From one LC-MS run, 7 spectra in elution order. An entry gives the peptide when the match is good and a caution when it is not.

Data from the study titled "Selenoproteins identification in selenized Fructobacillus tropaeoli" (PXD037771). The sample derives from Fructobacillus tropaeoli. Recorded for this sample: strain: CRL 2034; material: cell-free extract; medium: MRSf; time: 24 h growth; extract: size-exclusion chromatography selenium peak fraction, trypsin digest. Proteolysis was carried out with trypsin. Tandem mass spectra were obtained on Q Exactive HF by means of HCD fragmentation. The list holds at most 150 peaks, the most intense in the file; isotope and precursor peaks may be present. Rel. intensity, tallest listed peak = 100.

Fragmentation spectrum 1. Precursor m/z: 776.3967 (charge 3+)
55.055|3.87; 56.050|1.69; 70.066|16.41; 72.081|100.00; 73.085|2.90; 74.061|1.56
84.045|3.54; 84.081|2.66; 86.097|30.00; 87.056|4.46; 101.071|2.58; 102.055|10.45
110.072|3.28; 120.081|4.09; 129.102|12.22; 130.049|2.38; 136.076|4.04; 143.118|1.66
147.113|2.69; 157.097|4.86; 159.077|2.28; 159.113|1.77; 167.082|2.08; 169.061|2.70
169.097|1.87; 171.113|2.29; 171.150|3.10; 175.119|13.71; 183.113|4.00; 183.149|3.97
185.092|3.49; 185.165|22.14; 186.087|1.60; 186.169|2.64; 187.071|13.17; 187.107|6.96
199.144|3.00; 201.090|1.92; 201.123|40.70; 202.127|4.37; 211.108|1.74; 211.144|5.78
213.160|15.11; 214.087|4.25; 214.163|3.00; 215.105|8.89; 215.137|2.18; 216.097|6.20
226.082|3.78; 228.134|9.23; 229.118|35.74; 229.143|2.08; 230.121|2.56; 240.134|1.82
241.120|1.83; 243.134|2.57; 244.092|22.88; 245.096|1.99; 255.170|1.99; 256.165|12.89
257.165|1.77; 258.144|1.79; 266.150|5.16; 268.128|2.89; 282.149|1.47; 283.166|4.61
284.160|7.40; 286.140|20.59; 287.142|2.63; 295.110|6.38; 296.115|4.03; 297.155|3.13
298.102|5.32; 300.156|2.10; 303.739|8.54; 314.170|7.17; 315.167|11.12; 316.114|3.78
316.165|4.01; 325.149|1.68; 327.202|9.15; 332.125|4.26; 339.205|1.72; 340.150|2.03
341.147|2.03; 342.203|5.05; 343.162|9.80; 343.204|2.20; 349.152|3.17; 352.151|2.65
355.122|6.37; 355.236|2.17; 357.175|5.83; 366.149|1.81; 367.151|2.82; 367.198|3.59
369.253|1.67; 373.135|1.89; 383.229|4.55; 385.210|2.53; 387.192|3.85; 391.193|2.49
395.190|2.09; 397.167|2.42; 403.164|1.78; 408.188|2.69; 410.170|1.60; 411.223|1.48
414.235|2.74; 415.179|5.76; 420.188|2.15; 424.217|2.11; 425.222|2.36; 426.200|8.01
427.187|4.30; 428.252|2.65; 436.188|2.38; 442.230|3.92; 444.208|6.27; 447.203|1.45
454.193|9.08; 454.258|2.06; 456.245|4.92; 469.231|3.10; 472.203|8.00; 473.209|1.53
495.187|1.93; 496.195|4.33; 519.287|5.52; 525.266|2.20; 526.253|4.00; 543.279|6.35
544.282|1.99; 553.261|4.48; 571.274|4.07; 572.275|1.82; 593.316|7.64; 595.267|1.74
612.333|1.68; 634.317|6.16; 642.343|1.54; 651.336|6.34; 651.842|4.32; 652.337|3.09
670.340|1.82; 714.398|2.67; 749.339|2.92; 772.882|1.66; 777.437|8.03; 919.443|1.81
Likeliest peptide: VEGEGVVLNEPSVVAVDDKTDR (prob. 99%)
Matched peaks: 70.066 (immonium P) | 72.081 (immonium V) | 73.085 (immonium V isotope) | 74.061 (immonium T) | 84.045 (immonium E-H2O) | 84.081 (immonium K-NH3) | 86.097 (immonium L/I) | 87.056 (immonium N) | 102.055 (immonium E) | 129.102 (GV-CO internal) | 143.118 (VA-CO internal) | 157.097 (GV internal) | 159.077 (EG-CO internal) | 159.113 (SV-CO internal) | 167.082 (PS-H2O internal) | 169.061 (EG-H2O internal) | 169.097 (SV-H2O internal) | 171.113 (VA internal) | 171.150 (VV-CO internal) | 175.119 (y1+) | 185.092 (PS internal) | 185.165 (VL-CO internal) | 186.169 (VL-CO internal isotope) | 187.071 (EG internal) | 187.107 (SV internal) | 199.144 (VV internal) | 201.123 (a2+) | 202.127 (a2+ isotope) | 211.108 (b2-H2O+) | 213.160 (VL internal) | 214.163 (VL internal isotope) | 216.097 (NE-CO internal) | 226.082 (NE-H2O internal) | 228.134 (LN internal) | 229.118 (b2+) | 230.121 (b2+ isotope) | 244.092 (NE internal) | 245.096 (NE internal isotope) | 256.165 (GVV internal) | 258.144 (a3+) | 266.150 (PSV-H2O internal) | 268.128 (b3-H2O+) | 284.160 (PSV internal) | 286.140 (b3+) | 287.142 (b3+ isotope) | 298.102 (EGE-H2O internal) | 316.114 (EGE internal) | 327.202 (VLN internal) | 341.147 (NEP internal) | 343.162 (GEGV internal) | 357.175 (LNE internal) | 373.135 (EGEG internal) | 383.229 (PSVV internal) | 385.210 (EGVV internal) | 391.193 (y3+) | 397.167 (b4-H2O+) | 415.179 (b4+) | 444.208 (a5+) | 454.193 (b5-H2O+) | 456.245 (VLNE internal) | 472.203 (b5+) | 473.209 (b5+ isotope) | 519.287 (y4+) | 543.279 (a6+) | 544.282 (a6+ isotope) | 553.261 (b6-H2O+) | 571.274 (b6+) | 572.275 (b6+ isotope) | 634.317 (y5+) | 642.343 (a7+) | 651.336 (y12++) | 651.842 (y12++ isotope) | 670.340 (b7+) | 749.339 (y6+) | 772.882 (y14++) | 919.443 (y8+)

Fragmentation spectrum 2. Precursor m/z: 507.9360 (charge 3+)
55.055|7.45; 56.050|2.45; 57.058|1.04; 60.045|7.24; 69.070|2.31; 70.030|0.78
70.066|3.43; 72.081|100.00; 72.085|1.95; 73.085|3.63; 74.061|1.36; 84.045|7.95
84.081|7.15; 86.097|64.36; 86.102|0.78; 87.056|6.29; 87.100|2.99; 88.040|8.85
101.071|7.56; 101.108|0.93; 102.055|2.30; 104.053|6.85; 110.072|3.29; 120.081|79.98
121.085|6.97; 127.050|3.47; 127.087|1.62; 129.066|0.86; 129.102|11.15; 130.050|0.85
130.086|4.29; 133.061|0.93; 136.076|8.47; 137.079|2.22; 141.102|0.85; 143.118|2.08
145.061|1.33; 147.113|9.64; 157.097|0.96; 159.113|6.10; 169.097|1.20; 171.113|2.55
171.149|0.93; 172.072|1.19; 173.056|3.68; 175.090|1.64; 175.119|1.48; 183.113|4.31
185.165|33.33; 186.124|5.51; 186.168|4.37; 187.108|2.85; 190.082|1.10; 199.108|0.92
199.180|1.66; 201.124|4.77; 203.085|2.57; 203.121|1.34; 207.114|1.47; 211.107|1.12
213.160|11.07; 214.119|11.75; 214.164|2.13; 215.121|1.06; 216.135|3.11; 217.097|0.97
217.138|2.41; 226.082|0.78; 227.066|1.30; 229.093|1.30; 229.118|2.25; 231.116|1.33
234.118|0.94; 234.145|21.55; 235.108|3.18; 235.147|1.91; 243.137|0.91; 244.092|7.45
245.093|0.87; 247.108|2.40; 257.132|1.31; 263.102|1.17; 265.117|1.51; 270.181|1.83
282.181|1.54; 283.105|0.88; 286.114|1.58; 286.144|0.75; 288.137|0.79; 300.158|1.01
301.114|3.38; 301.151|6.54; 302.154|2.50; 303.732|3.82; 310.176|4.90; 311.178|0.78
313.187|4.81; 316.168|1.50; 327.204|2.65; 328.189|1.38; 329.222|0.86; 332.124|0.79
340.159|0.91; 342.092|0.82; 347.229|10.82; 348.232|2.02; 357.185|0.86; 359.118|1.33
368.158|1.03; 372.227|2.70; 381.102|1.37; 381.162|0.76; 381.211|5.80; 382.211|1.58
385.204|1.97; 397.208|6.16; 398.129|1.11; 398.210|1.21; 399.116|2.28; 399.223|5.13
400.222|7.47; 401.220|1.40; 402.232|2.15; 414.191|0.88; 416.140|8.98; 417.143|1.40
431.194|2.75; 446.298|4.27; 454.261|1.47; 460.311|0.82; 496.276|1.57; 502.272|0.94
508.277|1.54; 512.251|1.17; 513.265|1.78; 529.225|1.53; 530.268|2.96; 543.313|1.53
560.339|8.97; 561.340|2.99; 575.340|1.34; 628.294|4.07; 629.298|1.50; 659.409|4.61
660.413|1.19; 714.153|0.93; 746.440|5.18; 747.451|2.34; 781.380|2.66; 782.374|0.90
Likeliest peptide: VIGDQDFSVNVISK selected as M+1 (prob. 99%)
Matched peaks: 60.045 (immonium S) | 72.081 (immonium V) | 73.085 (immonium V isotope) | 74.061 (y1++) | 84.045 (immonium Q-NH3) | 84.081 (immonium K-NH3) | 86.097 (immonium L/I) | 87.056 (immonium N) | 87.100 (immonium L/I isotope) | 88.040 (immonium D) | 101.071 (immonium Q) | 101.108 (immonium K) | 120.081 (immonium F) | 121.085 (immonium F isotope) | 129.102 (y1-H2O+) | 130.086 (y1-NH3+) | 143.118 (IG-CO internal) | 145.061 (GD-CO internal) | 147.113 (y1+) | 159.113 (SV-CO internal) | 169.097 (SV-H2O internal) | 171.113 (IG internal) | 173.056 (GD internal) | 183.113 (IS-H2O internal) | 185.165 (a2+) | 186.124 (VN-CO internal) | 186.168 (a2+ isotope) | 187.108 (SV internal) | 201.124 (IS internal) | 207.114 (FS-CO internal) | 213.160 (b2+) | 214.119 (VN internal) | 214.164 (b2+ isotope) | 215.121 (VN internal isotope) | 216.135 (y2-H2O+) | 217.097 (FS-H2O internal) | 234.145 (y2+) | 235.108 (FS internal) | 235.147 (y2+ isotope) | 244.092 (DQ internal) | 245.093 (DQ internal isotope) | 263.102 (DF internal) | 270.181 (b3+) | 301.114 (GDQ internal) | 301.151 (SVN internal) | 302.154 (SVN internal isotope) | 313.187 (VNV internal) | 327.204 (NVI internal) | 329.222 (y3-H2O+) | 347.229 (y3+) | 348.232 (y3+ isotope) | 359.118 (DQD internal) | 385.204 (b4+) | 400.222 (SVNV internal) | 416.140 (GDQD internal) | 417.143 (GDQD internal isotope) | 446.298 (y4+) | 513.265 (b5+) | 543.313 (y5-NH3+) | 560.339 (y5+) | 561.340 (y5+ isotope) | 628.294 (b6+) | 629.298 (b6+ isotope) | 659.409 (y6+) | 660.413 (y6+ isotope) | 746.440 (y7+)

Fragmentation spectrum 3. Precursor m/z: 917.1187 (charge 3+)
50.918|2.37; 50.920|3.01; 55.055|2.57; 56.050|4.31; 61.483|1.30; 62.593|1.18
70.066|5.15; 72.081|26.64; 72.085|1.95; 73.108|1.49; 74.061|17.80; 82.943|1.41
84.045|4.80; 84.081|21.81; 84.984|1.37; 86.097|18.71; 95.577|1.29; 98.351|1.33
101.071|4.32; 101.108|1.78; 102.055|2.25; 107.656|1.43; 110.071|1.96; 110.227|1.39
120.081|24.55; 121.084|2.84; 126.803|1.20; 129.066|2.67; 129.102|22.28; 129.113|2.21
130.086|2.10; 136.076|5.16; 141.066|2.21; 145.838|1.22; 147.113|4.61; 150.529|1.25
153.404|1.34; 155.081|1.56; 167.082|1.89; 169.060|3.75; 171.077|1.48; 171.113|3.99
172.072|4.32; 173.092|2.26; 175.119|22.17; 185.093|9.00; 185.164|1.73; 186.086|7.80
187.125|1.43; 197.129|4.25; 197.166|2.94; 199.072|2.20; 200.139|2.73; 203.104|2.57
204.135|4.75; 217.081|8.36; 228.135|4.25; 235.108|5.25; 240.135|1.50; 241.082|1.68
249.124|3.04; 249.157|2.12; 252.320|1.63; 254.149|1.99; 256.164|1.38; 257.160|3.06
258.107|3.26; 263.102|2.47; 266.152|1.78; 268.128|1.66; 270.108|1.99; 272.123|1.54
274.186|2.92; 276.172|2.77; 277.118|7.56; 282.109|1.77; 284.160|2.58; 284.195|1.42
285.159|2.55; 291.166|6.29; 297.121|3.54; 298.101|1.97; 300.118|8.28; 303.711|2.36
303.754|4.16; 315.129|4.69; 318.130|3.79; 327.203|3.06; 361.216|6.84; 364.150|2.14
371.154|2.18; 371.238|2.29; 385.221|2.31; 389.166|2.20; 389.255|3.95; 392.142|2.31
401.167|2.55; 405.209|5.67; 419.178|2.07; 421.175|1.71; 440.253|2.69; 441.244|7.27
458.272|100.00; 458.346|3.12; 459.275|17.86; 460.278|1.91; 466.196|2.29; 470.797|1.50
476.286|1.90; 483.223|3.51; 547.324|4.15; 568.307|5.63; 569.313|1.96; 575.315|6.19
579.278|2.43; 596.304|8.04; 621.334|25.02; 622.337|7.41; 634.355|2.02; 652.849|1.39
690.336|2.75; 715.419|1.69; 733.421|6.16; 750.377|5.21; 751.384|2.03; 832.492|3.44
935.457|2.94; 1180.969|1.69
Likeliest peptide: KFLSASVVATDTTTDFEGQEYPSVR selected as M+1 (prob. 99%)
Matched peaks: 70.066 (immonium P) | 72.081 (immonium V) | 74.061 (immonium T) | 84.045 (immonium E-H2O) | 84.081 (immonium K-NH3) | 86.097 (immonium L/I) | 101.071 (immonium Q) | 101.108 (a1+) | 102.055 (immonium E) | 120.081 (immonium F) | 121.084 (immonium F isotope) | 129.113 (immonium R) | 136.076 (immonium Y) | 155.081 (AT-H2O internal) | 167.082 (PS-H2O internal) | 171.113 (VA internal) | 173.092 (AT internal) | 175.119 (y1+) | 185.093 (PS internal) | 186.086 (GQ internal) | 199.072 (TD-H2O internal) | 203.104 (TT internal) | 217.081 (TD internal) | 235.108 (DF-CO internal) | 249.124 (FE-CO internal) | 257.160 (y2-NH3+) | 258.107 (QE internal) | 263.102 (DF internal) | 266.152 (PSV-H2O internal) | 274.186 (y2+) | 276.172 (b2+) | 277.118 (FE internal) | 284.160 (PSV internal) | 297.121 (EGQ-H2O internal) | 300.118 (TDT-H2O internal) | 315.129 (EGQ internal) | 318.130 (TDT internal) | 361.216 (y3+) | 364.150 (TDF internal) | 389.166 (ATDT internal) | 389.255 (b3+) | 392.142 (DFE internal) | 419.178 (TDTT internal) | 421.175 (QEY internal) | 441.244 (y4-NH3+) | 458.272 (y4+) | 459.275 (y4+ isotope) | 460.278 (y4+ 2nd isotope) | 476.286 (b4+) | 547.324 (b5+) | 621.334 (y5+) | 622.337 (y5+ isotope) | 634.355 (b6+) | 715.419 (b7-H2O+) | 733.421 (b7+) | 750.377 (y6+) | 751.384 (y6+ isotope) | 832.492 (b8+) | 935.457 (y8+)

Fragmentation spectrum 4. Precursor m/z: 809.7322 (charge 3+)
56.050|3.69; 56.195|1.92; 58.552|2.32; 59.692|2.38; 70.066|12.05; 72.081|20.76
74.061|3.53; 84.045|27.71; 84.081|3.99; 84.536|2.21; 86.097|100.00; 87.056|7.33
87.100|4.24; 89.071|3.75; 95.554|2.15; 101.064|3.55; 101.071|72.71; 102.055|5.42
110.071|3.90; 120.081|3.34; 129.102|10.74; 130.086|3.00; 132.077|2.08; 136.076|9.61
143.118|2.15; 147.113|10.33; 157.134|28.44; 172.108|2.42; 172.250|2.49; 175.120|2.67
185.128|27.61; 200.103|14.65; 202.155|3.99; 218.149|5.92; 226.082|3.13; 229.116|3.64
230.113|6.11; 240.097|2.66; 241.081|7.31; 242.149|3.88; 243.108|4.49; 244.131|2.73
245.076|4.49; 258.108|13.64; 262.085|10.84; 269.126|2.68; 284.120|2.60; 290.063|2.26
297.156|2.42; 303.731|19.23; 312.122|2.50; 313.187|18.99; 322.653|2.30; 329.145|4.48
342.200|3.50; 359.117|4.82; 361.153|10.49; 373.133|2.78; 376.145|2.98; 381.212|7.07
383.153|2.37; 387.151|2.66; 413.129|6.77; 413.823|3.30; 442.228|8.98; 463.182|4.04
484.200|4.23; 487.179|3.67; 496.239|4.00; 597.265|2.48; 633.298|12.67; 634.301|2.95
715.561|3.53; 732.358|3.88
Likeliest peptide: LAQEN[+0.9840]GVDENQAALAGLVHDYAK (prob. 65%); LAQENGVDEN[+0.9840]QAALAGLVHDYAK (prob. 15%)
Matched peaks for the leading candidate: 72.081 (immonium V) | 74.061 (y1++) | 84.045 (immonium E-H2O) | 84.081 (immonium K-NH3) | 86.097 (immonium L/I) | 87.056 (immonium N) | 87.100 (immonium L/I isotope) | 101.064 (y2-NH3++) | 101.071 (immonium Q) | 102.055 (immonium E) | 110.071 (immonium H) | 129.102 (y1-H2O+) | 130.086 (y1-NH3+) | 136.076 (immonium Y) | 147.113 (y1+) | 157.134 (a2+) | 172.108 (AQ-CO internal) | 185.128 (b2+) | 200.103 (AQ internal) | 218.149 (y2+) | 230.113 (QE-CO internal) | 240.097 (QE-H2O internal) | 242.149 (LAG internal) | 243.108 (NQ internal) | 245.076 (EN[+0.9840] internal) | 258.108 (QE internal) | 313.187 (b3+) | 329.145 (AQE internal) | 359.117 (DEN internal) | 373.133 (QEN[+0.9840] internal) | 381.212 (y3+) | 387.151 (N[+0.9840]GVD internal) | 442.228 (b4+) | 487.179 (DENQ internal) | 496.239 (y4+) | 633.298 (y5+) | 634.301 (y5+ isotope)

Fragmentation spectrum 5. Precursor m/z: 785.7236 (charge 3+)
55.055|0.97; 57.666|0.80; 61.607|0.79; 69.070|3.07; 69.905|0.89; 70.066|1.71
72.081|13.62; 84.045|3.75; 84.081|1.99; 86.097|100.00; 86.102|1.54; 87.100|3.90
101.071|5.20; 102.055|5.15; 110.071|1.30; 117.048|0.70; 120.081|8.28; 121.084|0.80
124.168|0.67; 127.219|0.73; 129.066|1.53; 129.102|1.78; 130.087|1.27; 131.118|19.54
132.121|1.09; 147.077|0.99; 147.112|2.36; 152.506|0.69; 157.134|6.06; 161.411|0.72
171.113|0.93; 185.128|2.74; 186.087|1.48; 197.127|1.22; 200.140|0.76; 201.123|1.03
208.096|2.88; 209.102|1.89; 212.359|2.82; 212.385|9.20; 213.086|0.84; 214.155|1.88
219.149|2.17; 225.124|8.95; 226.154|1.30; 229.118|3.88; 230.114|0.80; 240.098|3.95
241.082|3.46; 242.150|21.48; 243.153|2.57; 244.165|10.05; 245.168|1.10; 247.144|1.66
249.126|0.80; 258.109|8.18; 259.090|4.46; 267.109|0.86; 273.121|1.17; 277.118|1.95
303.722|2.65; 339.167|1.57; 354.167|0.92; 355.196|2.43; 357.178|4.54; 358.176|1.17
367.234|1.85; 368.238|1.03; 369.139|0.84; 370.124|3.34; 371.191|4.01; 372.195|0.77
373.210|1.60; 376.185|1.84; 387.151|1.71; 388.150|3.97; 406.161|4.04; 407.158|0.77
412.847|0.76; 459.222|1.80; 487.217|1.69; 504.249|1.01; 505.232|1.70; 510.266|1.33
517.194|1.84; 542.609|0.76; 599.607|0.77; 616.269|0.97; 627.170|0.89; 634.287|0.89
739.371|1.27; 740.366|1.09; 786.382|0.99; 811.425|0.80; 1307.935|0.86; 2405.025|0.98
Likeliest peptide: IQEEFVEQVEALEATQHEPK selected as M+1 (prob. 90%)
Matched peaks: 70.066 (immonium P) | 72.081 (immonium V) | 84.045 (immonium E-H2O) | 84.081 (immonium K-NH3) | 86.097 (immonium L/I) | 87.100 (immonium L/I isotope) | 101.071 (immonium Q) | 102.055 (immonium E) | 110.071 (immonium H) | 120.081 (immonium F) | 121.084 (immonium F isotope) | 129.102 (y1-H2O+) | 130.087 (y1-NH3+) | 147.112 (y1+) | 157.134 (AL-CO internal) | 185.128 (AL internal) | 201.123 (VE-CO internal) | 214.155 (a2+) | 219.149 (FV-CO internal) | 225.124 (b2-NH3+) | 226.154 (y2-H2O+) | 229.118 (VE internal) | 230.114 (TQ internal) | 240.098 (QE-H2O internal) | 241.082 (EE-H2O internal) | 242.150 (b2+) | 243.153 (b2+ isotope) | 244.165 (y2+) | 245.168 (y2+ isotope) | 247.144 (FV internal) | 258.109 (QE internal) | 259.090 (EE internal) | 267.109 (HE internal) | 277.118 (EF internal) | 339.167 (VEQ-H2O internal) | 354.167 (b3-NH3+) | 355.196 (y3-H2O+) | 357.178 (VEQ internal) | 358.176 (EFV-H2O internal) | 369.139 (QEE-H2O internal) | 371.191 (b3+) | 372.195 (b3+ isotope) | 373.210 (y3+) | 376.185 (EFV internal) | 387.151 (QEE internal) | 388.150 (EEF-H2O internal) | 406.161 (EEF internal) | 505.232 (EEFV internal) | 510.266 (y4+) | 739.371 (y6+)

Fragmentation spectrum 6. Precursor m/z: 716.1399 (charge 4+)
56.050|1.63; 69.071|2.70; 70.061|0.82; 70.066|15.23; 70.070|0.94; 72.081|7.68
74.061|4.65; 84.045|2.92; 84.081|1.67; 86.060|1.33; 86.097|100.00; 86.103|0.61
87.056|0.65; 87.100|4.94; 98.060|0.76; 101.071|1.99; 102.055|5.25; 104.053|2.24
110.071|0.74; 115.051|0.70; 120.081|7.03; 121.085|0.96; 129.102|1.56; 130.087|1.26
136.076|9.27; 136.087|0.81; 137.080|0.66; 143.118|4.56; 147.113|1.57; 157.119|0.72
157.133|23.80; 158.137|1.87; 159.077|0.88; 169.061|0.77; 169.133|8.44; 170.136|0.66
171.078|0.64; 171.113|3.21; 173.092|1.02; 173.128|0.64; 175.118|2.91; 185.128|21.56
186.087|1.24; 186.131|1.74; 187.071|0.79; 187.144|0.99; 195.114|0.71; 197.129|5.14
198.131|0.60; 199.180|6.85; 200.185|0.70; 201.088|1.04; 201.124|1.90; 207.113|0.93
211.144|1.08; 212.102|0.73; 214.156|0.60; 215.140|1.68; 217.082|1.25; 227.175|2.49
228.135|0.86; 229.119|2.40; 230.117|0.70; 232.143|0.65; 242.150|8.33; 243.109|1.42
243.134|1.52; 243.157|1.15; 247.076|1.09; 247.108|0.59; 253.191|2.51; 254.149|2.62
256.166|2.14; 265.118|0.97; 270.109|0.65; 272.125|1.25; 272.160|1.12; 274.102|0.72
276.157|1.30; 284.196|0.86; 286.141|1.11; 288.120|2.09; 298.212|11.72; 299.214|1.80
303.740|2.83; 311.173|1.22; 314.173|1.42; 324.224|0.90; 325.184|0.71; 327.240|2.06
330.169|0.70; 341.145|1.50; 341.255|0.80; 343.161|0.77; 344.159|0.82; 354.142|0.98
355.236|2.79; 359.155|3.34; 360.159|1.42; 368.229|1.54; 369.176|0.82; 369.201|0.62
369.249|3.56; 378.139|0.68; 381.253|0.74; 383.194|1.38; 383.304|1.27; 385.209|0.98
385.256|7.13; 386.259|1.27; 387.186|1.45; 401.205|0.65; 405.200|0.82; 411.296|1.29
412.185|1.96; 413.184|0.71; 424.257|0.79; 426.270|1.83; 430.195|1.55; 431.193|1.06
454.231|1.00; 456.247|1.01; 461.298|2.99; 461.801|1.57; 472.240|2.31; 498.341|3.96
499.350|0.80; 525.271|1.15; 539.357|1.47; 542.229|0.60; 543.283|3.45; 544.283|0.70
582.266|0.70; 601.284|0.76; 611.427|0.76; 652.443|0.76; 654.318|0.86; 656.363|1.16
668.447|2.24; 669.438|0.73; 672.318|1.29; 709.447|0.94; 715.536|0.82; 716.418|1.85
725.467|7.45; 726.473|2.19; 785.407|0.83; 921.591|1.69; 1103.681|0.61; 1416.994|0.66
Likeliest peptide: AISEAAIEAIEGGQTSFYTPVGGILPLR selected as M+1 (prob. 90%)
Matched peaks: 70.066 (immonium P) | 72.081 (immonium V) | 74.061 (immonium T) | 84.045 (immonium E-H2O) | 86.097 (immonium L/I) | 87.056 (GG-CO internal) | 87.100 (immonium L/I isotope) | 101.071 (immonium Q) | 102.055 (immonium E) | 115.051 (GG internal) | 120.081 (immonium F) | 121.085 (immonium F isotope) | 136.076 (immonium Y) | 137.080 (immonium Y isotope) | 143.118 (GI-CO internal) | 157.133 (a2+) | 158.137 (a2+ isotope) | 159.077 (EG-CO internal) | 169.061 (EG-H2O internal) | 169.133 (PV-CO internal) | 170.136 (PV-CO internal isotope) | 171.113 (GI internal) | 173.092 (EA-CO internal) | 173.128 (IS-CO internal) | 175.118 (y1+) | 185.128 (b2+) | 186.087 (GQ internal) | 186.131 (b2+ isotope) | 187.071 (EG internal) | 197.129 (PV internal) | 198.131 (PV internal isotope) | 199.180 (IL-CO internal) | 200.185 (IL-CO internal isotope) | 201.088 (EA internal) | 201.124 (IS internal) | 211.144 (LP internal) | 215.140 (IE-CO internal) | 217.082 (SE internal) | 227.175 (IL internal) | 228.135 (GGI internal) | 243.109 (GGQ internal) | 243.134 (IE internal) | 247.108 (YT-H2O internal) | 254.149 (b3-H2O+) | 256.166 (AAI internal) | 265.118 (YT internal) | 270.109 (SEA-H2O internal) | 272.125 (EAA internal) | 272.160 (b3+) | 284.196 (GIL internal) | 288.120 (SEA internal) | 311.173 (PVGG internal) | 314.173 (AIE internal) | 330.169 (ISE internal) | 344.159 (GGQT internal) | 359.155 (SEAA internal) | 360.159 (SEAA internal isotope) | 368.229 (y3-NH3+) | 381.253 (GILP internal) | 383.194 (b4-H2O+) | 385.209 (EAAI internal) | 385.256 (y3+) | 386.259 (y3+ isotope) | 401.205 (b4+) | 412.185 (FYT internal) | 424.257 (PVGGI internal) | 454.231 (b5-H2O+) | 461.298 (y9++) | 461.801 (y9++ isotope) | 472.240 (b5+) | 498.341 (y4+) | 499.350 (y4+ isotope) | 525.271 (b6-H2O+) | 543.283 (b6+) | 544.283 (b6+ isotope) | 611.427 (y5+) | 656.363 (b7+) | 668.447 (y6+) | 725.467 (y7+) | 726.473 (y7+ isotope) | 785.407 (b8+) | 921.591 (y9+)

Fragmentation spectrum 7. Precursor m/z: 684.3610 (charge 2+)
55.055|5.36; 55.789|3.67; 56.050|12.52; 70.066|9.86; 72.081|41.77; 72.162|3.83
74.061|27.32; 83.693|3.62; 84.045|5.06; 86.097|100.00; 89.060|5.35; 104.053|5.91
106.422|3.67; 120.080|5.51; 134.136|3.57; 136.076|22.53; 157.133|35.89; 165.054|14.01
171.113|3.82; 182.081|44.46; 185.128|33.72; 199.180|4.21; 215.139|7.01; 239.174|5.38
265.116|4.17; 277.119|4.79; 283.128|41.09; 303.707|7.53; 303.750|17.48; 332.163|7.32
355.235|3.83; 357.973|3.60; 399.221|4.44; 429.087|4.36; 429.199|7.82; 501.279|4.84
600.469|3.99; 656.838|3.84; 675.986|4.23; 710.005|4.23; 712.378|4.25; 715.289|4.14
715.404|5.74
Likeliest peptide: ALVDELAM[+15.9949]LLTY (prob. 75%)
Matched peaks: 72.081 (immonium V) | 74.061 (immonium T) | 84.045 (immonium E-H2O) | 86.097 (immonium L/I) | 104.053 (immonium M) | 136.076 (immonium Y) | 157.133 (a2+) | 182.081 (y1+) | 185.128 (b2+) | 215.139 (LT internal) | 265.116 (y2-H2O+) | 283.128 (y2+) | 332.163 (LAM[+15.9949] internal) | 399.221 (b4+) | 429.199 (DELA internal)